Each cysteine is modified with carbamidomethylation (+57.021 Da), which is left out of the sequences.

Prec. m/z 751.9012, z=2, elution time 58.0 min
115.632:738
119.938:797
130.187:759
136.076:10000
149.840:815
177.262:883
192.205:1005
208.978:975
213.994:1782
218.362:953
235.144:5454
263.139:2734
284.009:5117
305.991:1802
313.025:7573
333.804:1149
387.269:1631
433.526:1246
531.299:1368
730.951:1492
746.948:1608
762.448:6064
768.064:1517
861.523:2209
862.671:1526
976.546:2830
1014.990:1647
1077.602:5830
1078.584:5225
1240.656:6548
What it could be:
- VYYTDVFLDVIR - very strong
Modifications: none
Elemental formula: C72H107N15O20
Precursor mass error: +4.1 ppm
Bond coverage: 6 of 11
Observed mass: 1501.788 Da
Residues the ladder does not order: V1-Y2, F7-D9, V10-R12
Marked peaks:
136.076 → imm. Y
235.144 → a2+
263.139 → b2+
387.269 → y3+
762.448 → y6+
861.523 → y7+
976.546 → y8+
1077.602 → y9+
1240.656 → y10+

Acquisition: The analysed material came from Homo sapiens. The sample was digested using trypsin. Fragmentation mode: HCD.